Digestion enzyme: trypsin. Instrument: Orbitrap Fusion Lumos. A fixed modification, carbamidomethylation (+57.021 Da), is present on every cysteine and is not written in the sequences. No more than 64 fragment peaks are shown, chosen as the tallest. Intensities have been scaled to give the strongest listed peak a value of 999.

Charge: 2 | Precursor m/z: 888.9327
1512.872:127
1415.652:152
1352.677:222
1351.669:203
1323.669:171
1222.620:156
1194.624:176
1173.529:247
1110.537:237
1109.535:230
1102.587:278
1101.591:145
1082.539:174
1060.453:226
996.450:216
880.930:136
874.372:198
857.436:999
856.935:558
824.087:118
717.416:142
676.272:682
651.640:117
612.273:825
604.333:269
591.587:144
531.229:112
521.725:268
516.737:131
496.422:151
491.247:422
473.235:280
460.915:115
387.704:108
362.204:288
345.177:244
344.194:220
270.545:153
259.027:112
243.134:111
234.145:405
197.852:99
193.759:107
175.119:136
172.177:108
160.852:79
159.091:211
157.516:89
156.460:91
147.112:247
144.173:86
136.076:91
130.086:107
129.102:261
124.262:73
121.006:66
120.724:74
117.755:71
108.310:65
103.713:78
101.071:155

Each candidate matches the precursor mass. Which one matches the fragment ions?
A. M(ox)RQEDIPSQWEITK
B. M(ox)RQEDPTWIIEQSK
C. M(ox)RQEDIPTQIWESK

M(ox)RQEDPTWIIEQSK, labeled B. Matches (b and y ions) = 3 for A, 12 for B and 4 for C.

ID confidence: 99%
Fragment ions: imm Q (101.071) | y1-H2O (129.102) | y1-NH3 (130.086) | y1 (147.112) | imm W (159.091) | y2 (234.145) | y3-H2O (344.194) | y3-NH3 (345.177) | y3 (362.204) | y4-H2O (473.235) | y4 (491.247) | b8-H2O^2+ (521.725) | y5 (604.333) | b5-CH4SO (612.273) | b5 (676.272) | y6 (717.416) | prec-CH4SO^2+ (856.935) | prec-CH4SO^2+ M+1 (857.436) | b7 (874.372) | b8-CH4SO (996.450) | b8 (1060.453) | y9 (1101.591) | b9-CH4SO (1109.535) | b9-CH4SO M+1 (1110.537) | b9 (1173.529) | b10-CH4SO (1222.620) | b11-CH4SO (1351.669) | b11-CH4SO M+1 (1352.677) | b11 (1415.652)